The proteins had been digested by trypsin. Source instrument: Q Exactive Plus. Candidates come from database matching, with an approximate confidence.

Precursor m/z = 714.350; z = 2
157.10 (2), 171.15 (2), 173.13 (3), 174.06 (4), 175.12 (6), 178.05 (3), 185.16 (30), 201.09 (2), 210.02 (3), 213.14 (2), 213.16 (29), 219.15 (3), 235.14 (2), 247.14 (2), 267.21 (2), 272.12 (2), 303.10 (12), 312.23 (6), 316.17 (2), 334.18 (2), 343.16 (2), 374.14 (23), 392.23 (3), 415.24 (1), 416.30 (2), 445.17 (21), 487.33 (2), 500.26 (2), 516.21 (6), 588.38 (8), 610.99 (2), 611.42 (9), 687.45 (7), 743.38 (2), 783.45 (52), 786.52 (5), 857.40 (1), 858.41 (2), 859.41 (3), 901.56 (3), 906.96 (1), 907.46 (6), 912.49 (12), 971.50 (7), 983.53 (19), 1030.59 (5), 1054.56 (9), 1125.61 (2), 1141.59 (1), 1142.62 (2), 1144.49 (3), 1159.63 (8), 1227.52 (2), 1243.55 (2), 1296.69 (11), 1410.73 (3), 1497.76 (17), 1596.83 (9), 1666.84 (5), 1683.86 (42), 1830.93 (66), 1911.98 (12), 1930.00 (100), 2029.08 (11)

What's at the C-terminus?
The residue is arginine (R).

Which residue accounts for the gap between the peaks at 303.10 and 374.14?
The residue mass of alanine (A) is 71.04, which matches the gap of 71.04.

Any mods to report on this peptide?
Yes: acetylation on the N-terminus.

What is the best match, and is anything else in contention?
[+42.0106]-MEAAAEPGNLAGVR
ID confidence: secure

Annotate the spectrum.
{"174.06": "b1", "175.12": "y1", "272.12": "EAA internal", "303.10": "b2", "343.16": "EAAA internal", "374.14": "b3", "392.23": "y8++", "445.17": "b4", "516.21": "b5", "783.45": "y8", "912.49": "y9", "983.53": "y10", "1054.56": "y11", "1125.61": "y12"}

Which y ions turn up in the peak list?
y1, y8, y9, y10, y11 and y12.

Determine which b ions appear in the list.
b1, b2, b3, b4 and b5.

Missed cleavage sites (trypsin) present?
Zero missed sites.